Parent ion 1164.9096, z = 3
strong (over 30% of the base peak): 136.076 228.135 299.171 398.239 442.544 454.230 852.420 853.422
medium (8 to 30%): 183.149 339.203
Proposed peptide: QVAVPLSQPLQDYSVTLGQEGDEWGYLEQSR
Confidence: 60%
Fragment ions:
852.420  y7
228.135  b2 +QV
299.171  b3 +A
398.239  b4 +V
339.203  int(QPL)
454.230  int(PLQD)
136.076  imm. Y

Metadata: Proteolysis: trypsin. The instrument in this experiment was Q Exactive.